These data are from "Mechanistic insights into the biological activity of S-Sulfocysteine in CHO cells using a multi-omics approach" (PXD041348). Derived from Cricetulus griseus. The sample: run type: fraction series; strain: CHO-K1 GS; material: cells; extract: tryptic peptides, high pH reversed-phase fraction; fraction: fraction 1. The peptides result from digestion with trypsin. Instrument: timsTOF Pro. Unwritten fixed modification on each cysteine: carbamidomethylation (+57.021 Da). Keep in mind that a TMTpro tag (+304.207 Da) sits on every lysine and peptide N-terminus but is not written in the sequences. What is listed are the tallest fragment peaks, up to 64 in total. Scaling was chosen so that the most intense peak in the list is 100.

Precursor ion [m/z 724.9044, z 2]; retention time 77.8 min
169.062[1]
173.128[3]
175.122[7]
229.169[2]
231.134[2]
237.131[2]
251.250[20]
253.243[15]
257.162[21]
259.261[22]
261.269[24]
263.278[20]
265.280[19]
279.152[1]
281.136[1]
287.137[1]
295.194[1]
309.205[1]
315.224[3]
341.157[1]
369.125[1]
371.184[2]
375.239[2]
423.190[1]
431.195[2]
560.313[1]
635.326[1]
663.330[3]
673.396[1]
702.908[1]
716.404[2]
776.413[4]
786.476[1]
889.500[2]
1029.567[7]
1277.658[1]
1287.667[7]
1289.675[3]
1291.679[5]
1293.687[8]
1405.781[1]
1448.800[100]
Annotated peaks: 175.122: y1 +R | 375.239: y3 +TV | 560.313: y5 +GQ | 673.396: y6 +I | 786.476: y7 +L | 1029.567: y9 +NE | 663.330: b3 +DNE | 776.413: b4 +L | 889.500: b5 +I | 257.162: y2-NH3 | 635.326: a3 | 716.404: precursor-NH3^2 | 1448.800: precursor
Match: DNELIGQTVR (prob. 0.99)
Formula: C55[13C]7H106N16[15N]2O21
Monoisotopic mass: 1447.7955 Da
Precursor mass error: -0.9 ppm
Backbone bonds with an ion: 6 of 9
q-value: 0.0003
Measured neutral mass: 1447.794 Da
Residues whose order the peaks leave open: N2-E3, G6-Q7, T8-V9